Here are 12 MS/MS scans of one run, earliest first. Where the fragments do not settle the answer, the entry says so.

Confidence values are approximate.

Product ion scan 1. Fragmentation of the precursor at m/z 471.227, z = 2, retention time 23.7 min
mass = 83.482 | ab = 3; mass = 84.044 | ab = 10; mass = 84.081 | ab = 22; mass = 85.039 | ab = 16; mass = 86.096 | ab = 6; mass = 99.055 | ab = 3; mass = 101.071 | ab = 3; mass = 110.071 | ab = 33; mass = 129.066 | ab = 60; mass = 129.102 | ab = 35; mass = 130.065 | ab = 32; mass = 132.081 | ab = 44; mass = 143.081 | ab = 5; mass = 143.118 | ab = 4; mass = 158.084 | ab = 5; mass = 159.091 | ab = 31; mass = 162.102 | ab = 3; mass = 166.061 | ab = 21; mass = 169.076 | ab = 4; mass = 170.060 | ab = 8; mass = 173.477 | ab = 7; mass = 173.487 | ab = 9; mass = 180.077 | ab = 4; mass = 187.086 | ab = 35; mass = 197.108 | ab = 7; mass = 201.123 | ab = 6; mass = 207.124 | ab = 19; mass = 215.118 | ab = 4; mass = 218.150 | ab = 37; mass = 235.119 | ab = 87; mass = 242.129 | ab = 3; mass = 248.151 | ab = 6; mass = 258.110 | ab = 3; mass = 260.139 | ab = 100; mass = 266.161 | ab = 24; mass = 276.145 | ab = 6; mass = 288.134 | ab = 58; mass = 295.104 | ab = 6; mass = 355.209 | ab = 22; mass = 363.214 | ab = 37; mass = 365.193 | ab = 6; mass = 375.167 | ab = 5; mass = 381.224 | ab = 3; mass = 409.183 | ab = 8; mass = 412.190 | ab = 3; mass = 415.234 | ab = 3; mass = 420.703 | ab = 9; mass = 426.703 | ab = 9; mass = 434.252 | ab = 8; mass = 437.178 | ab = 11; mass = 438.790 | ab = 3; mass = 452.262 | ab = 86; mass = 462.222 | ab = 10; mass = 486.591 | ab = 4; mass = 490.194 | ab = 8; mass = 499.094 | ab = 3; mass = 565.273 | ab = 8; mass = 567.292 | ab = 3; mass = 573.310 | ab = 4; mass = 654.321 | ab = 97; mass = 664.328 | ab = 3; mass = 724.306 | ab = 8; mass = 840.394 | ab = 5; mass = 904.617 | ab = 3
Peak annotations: 218.150 is y(2), 355.209 is y(3), 452.262 is y(4), 567.292 is y(5), 654.321 is y(6), 840.394 is y(7), 420.703 is y(7)++, 288.134 is b(2), 375.167 is b(3), 490.194 is b(4), 724.306 is b(6), 426.703 is b(7)++, 201.123 is y(2)-NH3, 434.252 is y(4)-H2O, 412.190 is y(7)-NH3++, 260.139 is a(2), 462.222 is prec-H2O++, 207.124 is PH-CO internal, 235.119 is PH internal, 266.161 is HK internal, 363.214 is PHK internal, 437.178 is SDPH internal, 84.081 is imm K-NH3, 110.071 is imm H, 159.091 is imm W
Plausible peptides:
* TWSDPHKA [high]
Protein match: L-xylulose reductase (DCXR, Q7Z4W1)

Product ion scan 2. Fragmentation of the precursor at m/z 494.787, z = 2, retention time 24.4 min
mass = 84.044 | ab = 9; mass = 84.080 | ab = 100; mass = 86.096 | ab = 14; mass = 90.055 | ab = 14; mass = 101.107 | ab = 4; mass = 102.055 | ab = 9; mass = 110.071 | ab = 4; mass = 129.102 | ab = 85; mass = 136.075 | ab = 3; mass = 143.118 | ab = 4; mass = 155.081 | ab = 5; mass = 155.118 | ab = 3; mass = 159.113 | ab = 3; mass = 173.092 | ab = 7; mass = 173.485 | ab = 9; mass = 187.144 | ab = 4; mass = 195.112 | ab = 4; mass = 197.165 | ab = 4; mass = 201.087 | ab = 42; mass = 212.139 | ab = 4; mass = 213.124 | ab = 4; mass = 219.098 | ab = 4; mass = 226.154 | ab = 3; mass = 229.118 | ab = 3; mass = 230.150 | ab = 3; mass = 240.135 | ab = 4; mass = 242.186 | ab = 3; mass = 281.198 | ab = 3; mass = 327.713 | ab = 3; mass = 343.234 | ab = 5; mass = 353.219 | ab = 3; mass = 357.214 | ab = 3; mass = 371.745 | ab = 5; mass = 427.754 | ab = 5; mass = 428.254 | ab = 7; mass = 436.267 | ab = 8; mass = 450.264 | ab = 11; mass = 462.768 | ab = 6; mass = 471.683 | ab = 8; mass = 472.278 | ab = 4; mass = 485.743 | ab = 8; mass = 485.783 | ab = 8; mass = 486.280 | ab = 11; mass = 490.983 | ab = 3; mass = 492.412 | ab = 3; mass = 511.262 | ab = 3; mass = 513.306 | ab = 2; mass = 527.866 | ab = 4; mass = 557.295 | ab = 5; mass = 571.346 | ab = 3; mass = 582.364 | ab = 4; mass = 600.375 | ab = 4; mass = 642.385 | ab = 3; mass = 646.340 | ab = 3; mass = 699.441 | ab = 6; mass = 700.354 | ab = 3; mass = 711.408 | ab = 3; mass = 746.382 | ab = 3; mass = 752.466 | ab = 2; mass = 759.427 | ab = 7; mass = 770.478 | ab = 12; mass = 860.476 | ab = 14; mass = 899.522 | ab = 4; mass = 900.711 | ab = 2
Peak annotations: 90.055 is y(1), 219.098 is y(2), 646.340 is y(6), 759.427 is y(7), 860.476 is y(8), 230.150 is b(2), 343.234 is b(3), 600.375 is b(5), 699.441 is b(6), 770.478 is b(7), 899.522 is b(8), 450.264 is b(8)++, 201.087 is y(2)-H2O, 212.139 is b(2)-H2O, 213.124 is b(2)-NH3, 582.364 is b(5)-H2O, 752.466 is b(7)-H2O, 101.107 is a(1), 485.783 is prec-H2O++, 486.280 is prec-NH3++, 357.214 is KEV internal, 428.254 is KEVA internal, 472.278 is TIKE internal, 84.044 is imm E-H2O, 84.080 is imm K-NH3, 86.096 is imm L/I, 102.055 is imm E
Plausible peptides:
* KTIKEVAEA [high]
Protein match: Mitochondrial 10-formyltetrahydrofolate dehydrogenase (ALDH1L2, Q3SY69)

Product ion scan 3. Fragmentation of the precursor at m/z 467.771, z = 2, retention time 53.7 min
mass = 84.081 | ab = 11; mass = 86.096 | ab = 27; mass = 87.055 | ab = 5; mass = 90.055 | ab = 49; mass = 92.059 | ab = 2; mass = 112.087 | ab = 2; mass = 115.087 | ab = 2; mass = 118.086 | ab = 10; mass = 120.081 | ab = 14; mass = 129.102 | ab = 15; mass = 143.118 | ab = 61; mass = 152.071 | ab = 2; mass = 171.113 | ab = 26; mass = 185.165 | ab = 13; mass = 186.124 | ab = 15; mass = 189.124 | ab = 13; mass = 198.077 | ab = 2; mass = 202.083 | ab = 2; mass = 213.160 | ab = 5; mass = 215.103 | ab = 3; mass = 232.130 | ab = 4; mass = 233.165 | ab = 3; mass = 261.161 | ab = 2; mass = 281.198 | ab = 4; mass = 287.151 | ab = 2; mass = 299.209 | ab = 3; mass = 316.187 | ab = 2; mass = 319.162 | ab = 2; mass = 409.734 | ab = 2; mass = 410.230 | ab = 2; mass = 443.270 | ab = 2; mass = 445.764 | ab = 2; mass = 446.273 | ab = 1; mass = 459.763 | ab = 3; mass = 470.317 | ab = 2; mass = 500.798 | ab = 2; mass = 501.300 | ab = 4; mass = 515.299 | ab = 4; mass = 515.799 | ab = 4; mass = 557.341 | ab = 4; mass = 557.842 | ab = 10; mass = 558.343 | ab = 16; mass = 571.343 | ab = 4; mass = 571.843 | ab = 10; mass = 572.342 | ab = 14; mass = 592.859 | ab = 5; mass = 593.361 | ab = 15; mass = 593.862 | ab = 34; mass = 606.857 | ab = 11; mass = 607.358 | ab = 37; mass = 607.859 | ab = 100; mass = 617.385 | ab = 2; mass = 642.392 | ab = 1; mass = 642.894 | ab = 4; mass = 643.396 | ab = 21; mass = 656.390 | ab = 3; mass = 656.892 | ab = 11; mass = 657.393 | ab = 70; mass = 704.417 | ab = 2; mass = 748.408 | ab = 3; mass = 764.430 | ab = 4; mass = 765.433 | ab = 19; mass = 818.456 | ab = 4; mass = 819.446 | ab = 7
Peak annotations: none
Plausible peptides: unidentified

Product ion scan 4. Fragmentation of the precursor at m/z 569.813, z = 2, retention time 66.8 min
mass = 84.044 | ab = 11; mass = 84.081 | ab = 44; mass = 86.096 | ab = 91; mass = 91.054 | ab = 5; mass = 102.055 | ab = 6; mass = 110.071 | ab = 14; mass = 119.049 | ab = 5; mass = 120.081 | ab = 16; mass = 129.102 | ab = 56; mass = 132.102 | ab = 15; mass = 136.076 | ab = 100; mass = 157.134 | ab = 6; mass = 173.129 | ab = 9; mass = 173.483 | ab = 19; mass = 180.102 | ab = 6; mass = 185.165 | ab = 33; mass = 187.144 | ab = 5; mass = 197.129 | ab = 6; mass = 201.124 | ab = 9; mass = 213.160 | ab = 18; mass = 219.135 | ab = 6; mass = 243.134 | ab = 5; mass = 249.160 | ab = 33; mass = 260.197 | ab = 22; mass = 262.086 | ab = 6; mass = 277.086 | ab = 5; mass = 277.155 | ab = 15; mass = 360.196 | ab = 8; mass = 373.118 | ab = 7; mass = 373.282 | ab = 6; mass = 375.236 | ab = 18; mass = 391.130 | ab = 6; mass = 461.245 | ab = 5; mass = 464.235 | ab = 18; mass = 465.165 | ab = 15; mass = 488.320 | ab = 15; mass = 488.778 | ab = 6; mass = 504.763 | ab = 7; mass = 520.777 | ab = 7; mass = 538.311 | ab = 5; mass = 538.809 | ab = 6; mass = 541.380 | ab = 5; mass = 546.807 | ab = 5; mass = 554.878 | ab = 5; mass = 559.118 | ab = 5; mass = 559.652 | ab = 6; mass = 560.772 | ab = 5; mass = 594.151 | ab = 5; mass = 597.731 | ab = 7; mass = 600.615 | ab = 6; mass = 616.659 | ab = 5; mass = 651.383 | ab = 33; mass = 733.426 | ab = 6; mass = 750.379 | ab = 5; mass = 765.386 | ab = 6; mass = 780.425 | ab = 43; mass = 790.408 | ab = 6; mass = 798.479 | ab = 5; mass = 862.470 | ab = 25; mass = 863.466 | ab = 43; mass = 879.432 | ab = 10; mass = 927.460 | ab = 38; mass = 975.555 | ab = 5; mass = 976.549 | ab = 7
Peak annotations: 132.102 is y(1), 260.197 is y(2), 373.282 is y(3), 733.426 is y(6), 862.470 is y(7), 975.555 is y(8), 277.155 is b(2), 879.432 is b(7), 249.160 is a(2), 373.118 is ENM(+15.99)-H2O internal, 391.130 is ENM(+15.99) internal, 84.044 is imm E-H2O, 84.081 is imm K-NH3, 86.096 is imm L/I, 102.055 is imm E, 136.076 is imm Y
Plausible peptides:
* YLENM(+15.99)VIKL [fairly high]
Protein match: THO complex subunit 1 (THOC1, Q96FV9)
Probably co-isolated: VLM(+15.99)EYIRSL (2+), giving 213.160 is b(2), 219.135 is y(2), 360.196 is b(3), 375.236 is y(3), 488.320 is y(4), 651.383 is y(5), 765.386 is b(6), 780.425 is y(6), 927.460 is y(7)

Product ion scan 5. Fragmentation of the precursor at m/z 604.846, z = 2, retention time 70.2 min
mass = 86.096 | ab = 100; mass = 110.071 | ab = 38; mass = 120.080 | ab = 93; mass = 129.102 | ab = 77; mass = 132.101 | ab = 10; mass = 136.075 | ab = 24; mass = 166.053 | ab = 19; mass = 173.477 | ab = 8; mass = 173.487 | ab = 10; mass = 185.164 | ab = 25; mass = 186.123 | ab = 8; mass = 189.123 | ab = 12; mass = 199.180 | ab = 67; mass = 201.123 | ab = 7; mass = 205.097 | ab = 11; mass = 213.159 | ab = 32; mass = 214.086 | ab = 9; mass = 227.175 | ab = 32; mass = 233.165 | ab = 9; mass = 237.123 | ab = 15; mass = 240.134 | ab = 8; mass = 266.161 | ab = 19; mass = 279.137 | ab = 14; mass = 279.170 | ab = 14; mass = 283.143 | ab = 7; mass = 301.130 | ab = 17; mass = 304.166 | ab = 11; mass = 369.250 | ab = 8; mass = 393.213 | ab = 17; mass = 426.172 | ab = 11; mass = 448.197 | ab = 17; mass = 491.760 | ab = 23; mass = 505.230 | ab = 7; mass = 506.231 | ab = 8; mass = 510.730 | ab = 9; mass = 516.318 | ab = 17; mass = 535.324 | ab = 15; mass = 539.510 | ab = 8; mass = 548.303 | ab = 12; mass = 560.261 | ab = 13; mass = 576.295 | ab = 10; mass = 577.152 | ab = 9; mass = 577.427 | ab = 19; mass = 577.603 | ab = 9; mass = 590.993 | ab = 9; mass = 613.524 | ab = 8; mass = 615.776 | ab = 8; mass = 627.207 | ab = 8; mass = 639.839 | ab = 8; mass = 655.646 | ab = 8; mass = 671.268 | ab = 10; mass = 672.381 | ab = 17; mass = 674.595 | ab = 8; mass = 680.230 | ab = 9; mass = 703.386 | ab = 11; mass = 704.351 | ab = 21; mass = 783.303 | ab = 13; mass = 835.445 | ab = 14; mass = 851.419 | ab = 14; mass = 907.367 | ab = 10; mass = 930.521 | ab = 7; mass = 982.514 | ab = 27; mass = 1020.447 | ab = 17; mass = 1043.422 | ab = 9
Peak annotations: 132.101 is y(1), 279.170 is y(2), 535.324 is y(4), 672.381 is y(5), 835.445 is y(6), 982.514 is y(7), 491.760 is y(7)++, 548.303 is y(8)++, 227.175 is b(2), 930.521 is b(7), 199.180 is a(2), 266.161 is HK internal, 301.130 is YH internal, 448.197 is FYH internal, 576.295 is FYHK internal, 86.096 is imm L/I, 110.071 is imm H, 120.080 is imm F, 136.075 is imm Y
Plausible peptides:
* LLFYHKQFL [high]
Protein match: Ubiquitin carboxyl-terminal hydrolase 22 (USP22, Q9UPT9)

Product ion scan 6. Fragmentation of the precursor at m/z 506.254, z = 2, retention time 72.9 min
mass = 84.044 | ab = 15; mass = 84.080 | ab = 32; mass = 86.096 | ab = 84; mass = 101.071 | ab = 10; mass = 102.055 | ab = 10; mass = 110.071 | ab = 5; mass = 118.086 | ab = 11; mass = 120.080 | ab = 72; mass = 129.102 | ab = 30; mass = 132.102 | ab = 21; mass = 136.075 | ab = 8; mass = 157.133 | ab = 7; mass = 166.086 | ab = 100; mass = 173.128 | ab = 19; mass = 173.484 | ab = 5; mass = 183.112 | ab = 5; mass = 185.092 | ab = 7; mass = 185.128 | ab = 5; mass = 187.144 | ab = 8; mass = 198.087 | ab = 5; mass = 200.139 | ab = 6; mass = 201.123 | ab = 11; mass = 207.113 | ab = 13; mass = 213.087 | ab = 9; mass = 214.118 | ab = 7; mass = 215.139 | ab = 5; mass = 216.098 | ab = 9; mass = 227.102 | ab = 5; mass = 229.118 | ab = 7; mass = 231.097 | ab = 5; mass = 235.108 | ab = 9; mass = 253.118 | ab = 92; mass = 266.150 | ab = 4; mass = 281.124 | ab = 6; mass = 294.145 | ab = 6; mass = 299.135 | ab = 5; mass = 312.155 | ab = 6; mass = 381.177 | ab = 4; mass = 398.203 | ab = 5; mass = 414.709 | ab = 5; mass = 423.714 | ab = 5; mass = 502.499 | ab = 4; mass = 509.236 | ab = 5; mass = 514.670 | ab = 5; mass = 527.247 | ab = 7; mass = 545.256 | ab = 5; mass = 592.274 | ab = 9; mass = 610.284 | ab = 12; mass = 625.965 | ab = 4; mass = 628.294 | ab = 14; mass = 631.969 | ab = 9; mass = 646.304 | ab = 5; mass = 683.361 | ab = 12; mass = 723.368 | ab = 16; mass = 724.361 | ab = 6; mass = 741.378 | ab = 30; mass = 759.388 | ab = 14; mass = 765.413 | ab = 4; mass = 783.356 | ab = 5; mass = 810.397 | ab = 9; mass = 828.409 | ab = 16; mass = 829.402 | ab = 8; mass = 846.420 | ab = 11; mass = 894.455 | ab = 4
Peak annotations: 166.086 is y(1), 253.118 is y(2), 231.097 is b(2), 545.256 is b(5), 646.304 is b(6), 759.388 is b(7), 846.420 is b(8), 235.108 is y(2)-H2O, 213.087 is b(2)-H2O, 312.155 is b(3)-H2O, 527.247 is b(5)-H2O, 628.294 is b(6)-H2O, 741.378 is b(7)-H2O, 828.409 is b(8)-H2O, 102.055 is a(1), 173.128 is TV-CO internal, 183.112 is TV-H2O internal, 187.144 is TI-CO internal, 198.087 is NT-H2O internal, 201.123 is TV internal, 214.118 is VN internal, 215.139 is TI internal, 216.098 is NT internal, 84.044 is imm E-H2O, 86.096 is imm L/I, 120.080 is imm F
Plausible peptides:
* ETVNTTISF [fairly high]
Protein match: Lymphocyte antigen 96 (LY96, Q9Y6Y9)

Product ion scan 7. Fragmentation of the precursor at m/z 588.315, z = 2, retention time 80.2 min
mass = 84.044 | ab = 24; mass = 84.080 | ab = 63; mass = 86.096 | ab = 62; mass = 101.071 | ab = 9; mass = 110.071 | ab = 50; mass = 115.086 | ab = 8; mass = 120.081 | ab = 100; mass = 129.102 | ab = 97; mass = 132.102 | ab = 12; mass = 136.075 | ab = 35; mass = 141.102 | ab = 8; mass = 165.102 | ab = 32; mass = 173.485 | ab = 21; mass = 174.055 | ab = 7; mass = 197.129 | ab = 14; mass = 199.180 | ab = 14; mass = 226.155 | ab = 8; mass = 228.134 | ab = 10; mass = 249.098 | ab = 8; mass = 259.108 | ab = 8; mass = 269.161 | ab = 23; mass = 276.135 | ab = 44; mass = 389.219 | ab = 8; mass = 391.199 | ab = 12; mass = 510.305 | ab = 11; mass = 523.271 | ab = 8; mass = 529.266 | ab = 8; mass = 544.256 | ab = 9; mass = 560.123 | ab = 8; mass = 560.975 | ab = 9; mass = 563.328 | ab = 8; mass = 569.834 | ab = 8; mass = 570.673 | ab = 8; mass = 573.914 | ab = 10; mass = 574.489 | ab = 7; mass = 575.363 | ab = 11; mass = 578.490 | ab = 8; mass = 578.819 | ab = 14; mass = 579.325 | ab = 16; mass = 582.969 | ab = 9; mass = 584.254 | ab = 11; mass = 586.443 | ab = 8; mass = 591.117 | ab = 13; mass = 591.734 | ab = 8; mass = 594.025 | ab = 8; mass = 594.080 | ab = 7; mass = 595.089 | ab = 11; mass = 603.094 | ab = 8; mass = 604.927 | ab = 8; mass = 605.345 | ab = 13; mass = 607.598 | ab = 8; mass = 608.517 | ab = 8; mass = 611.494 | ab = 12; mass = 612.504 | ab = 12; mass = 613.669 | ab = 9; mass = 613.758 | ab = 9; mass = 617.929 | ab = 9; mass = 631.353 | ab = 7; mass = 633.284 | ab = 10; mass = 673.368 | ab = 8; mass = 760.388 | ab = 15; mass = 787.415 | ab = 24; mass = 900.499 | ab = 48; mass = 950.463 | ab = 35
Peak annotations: 132.102 is y(1), 269.161 is y(2), 510.305 is y(4), 673.368 is y(5), 787.415 is y(6), 900.499 is y(7), 276.135 is b(2), 389.219 is b(3), 259.108 is b(2)-NH3, 391.199 is LNY internal, 84.044 is imm Q-NH3, 86.096 is imm L/I, 101.071 is imm Q, 110.071 is imm H, 120.081 is imm F, 136.075 is imm Y
Plausible peptides:
* FQLNYLQHL [high]
Protein match: S-phase kinase-associated protein 2 (SKP2, Q13309)

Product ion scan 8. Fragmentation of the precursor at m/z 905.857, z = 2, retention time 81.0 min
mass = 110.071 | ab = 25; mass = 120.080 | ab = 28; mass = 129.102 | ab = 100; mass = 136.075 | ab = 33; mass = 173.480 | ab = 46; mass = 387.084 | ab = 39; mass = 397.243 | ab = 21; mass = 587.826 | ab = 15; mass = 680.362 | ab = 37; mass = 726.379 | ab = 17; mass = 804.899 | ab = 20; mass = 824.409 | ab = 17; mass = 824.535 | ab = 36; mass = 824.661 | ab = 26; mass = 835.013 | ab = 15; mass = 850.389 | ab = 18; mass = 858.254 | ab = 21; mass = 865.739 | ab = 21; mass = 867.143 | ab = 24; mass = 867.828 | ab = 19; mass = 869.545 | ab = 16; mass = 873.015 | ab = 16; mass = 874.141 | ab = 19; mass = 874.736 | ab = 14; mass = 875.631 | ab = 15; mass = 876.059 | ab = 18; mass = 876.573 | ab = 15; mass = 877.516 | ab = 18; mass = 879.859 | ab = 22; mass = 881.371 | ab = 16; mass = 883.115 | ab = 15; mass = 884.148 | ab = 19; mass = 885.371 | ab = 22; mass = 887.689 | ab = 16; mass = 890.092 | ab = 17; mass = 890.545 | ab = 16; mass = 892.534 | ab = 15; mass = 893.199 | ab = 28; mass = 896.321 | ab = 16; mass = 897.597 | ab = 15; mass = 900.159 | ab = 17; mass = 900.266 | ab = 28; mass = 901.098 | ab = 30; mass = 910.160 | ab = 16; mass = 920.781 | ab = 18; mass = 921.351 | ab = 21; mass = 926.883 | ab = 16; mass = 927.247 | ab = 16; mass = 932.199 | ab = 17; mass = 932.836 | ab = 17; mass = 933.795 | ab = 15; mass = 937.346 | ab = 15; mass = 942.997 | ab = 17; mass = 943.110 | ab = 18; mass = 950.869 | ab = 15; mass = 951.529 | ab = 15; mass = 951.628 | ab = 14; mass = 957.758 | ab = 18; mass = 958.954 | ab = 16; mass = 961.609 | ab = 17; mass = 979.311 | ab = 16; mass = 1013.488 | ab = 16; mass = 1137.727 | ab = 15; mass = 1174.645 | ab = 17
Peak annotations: none
Plausible peptides: not identified

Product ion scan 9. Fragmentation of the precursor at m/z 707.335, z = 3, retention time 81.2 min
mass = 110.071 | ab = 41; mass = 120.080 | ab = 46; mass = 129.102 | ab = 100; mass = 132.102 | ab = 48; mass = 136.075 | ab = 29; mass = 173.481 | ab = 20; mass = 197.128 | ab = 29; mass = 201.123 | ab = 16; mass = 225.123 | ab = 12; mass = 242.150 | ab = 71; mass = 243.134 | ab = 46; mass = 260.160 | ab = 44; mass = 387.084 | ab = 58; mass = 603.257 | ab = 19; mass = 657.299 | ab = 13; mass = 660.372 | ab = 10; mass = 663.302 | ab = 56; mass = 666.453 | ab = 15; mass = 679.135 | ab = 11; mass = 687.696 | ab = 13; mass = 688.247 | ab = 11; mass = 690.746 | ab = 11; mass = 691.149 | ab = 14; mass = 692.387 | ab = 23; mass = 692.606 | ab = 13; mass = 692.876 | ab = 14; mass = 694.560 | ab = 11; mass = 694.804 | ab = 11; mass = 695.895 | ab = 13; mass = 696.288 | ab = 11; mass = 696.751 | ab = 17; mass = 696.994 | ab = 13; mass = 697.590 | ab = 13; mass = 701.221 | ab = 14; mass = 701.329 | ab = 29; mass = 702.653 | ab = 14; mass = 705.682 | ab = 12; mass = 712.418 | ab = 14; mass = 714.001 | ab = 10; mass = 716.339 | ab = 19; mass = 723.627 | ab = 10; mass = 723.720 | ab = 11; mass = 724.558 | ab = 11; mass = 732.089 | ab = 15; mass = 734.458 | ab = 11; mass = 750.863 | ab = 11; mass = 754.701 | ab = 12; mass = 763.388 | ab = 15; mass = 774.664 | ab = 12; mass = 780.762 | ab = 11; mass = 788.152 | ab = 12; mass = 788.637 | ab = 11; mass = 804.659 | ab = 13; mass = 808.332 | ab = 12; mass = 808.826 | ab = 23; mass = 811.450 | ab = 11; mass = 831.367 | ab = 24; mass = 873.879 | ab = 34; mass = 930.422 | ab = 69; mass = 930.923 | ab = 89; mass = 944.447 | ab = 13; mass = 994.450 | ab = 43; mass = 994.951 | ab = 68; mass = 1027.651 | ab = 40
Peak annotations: none
Plausible peptides: no peptide assigned

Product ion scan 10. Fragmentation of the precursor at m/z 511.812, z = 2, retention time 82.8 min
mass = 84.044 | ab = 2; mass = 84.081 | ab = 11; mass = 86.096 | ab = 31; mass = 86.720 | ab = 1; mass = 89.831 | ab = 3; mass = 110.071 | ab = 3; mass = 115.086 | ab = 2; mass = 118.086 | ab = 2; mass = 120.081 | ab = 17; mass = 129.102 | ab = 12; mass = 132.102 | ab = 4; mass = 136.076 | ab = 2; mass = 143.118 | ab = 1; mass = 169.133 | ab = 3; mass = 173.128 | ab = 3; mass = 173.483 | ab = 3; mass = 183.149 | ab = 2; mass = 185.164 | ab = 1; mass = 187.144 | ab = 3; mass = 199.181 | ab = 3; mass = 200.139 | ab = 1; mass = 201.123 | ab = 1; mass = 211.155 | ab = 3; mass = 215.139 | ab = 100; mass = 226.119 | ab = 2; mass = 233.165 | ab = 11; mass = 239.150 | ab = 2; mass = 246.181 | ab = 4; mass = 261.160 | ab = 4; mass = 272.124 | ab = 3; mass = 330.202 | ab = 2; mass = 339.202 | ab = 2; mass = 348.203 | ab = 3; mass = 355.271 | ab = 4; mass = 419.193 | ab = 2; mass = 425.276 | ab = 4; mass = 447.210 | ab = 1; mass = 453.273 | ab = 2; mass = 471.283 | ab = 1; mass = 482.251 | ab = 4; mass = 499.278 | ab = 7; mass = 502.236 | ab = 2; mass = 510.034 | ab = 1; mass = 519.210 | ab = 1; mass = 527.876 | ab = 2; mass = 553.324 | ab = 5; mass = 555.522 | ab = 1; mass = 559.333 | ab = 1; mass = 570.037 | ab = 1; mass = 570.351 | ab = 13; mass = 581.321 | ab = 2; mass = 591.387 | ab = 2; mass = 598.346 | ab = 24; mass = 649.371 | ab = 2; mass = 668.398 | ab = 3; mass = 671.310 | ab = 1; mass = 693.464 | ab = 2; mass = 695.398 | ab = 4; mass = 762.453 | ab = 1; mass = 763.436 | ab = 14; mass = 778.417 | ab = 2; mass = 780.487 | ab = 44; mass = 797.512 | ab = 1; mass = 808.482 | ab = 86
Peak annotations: 118.086 is y(1), 215.139 is y(2), 425.276 is y(4), 499.278 is b(4), 598.346 is b(5), 695.398 is b(6), 348.203 is b(6)++, 808.482 is b(7), 453.273 is b(8)++, 239.150 is b(2)-NH3, 482.251 is b(4)-NH3, 581.321 is b(5)-NH3, 471.283 is a(4), 570.351 is a(5), 780.487 is a(7), 86.096 is imm L/I
Plausible peptides:
* RVWGVPIPV [fairly high]
Protein match: Isoleucine--tRNA ligase, mitochondrial (IARS2, Q9NSE4)

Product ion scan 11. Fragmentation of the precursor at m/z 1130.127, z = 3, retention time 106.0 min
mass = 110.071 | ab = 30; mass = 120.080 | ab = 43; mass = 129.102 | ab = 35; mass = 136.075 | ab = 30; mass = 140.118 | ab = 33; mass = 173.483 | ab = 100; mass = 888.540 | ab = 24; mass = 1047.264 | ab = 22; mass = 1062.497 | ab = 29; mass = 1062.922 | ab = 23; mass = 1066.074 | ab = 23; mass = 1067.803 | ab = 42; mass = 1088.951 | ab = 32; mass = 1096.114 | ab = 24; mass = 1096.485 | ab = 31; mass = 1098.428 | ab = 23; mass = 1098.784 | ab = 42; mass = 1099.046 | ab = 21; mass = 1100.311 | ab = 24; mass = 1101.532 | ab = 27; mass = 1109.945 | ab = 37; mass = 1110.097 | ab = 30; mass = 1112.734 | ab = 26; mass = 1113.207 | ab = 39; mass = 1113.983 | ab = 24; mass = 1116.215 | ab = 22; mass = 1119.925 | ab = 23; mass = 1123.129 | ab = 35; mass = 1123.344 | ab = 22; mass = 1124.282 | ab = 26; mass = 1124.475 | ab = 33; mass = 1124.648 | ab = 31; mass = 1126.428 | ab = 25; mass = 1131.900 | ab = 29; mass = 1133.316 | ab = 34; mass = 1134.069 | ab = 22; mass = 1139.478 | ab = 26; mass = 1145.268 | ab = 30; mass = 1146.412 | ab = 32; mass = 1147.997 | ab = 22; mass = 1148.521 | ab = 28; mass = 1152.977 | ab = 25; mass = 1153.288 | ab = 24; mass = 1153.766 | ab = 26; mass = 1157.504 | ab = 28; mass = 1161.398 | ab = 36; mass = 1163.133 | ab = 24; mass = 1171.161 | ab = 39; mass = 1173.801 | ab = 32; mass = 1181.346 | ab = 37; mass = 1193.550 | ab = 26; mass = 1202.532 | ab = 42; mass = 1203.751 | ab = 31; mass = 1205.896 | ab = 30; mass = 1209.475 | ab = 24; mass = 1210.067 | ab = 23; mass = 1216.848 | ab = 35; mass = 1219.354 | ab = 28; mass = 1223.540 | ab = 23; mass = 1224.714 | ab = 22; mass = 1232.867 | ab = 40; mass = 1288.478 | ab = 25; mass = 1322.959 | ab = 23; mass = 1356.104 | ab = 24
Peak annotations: none
Plausible peptides: no confident match

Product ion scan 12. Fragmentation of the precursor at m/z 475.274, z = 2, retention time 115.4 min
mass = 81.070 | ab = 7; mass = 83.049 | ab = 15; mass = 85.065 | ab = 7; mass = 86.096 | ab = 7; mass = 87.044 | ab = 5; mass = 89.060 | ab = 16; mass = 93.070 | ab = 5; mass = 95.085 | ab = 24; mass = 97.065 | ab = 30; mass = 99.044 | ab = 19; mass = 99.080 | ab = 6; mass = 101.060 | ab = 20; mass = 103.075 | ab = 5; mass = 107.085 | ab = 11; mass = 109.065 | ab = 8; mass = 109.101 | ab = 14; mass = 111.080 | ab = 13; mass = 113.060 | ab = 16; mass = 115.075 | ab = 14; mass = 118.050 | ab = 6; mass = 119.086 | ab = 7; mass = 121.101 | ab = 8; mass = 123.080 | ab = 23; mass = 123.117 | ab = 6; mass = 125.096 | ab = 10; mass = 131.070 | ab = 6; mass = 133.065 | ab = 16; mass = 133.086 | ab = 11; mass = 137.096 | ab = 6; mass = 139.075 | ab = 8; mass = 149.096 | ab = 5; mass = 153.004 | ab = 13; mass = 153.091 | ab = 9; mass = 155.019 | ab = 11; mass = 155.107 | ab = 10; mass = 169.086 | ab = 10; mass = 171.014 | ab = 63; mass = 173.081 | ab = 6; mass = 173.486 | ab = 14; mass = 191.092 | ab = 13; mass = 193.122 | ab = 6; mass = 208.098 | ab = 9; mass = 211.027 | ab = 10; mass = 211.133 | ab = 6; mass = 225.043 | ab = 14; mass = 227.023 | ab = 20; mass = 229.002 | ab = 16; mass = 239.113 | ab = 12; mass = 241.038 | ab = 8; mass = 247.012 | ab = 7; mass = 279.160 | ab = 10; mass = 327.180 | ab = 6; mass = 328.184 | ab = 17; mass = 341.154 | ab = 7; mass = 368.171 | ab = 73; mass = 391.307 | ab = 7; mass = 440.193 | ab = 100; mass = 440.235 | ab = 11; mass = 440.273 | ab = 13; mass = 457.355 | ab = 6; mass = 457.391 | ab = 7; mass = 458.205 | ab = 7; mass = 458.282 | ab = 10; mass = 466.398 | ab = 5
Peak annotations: none
Plausible peptides: not identified

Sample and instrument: Origin (species): Homo sapiens. Note that the peptides were measured with no protease digestion. Instrument: Orbitrap Fusion, HCD.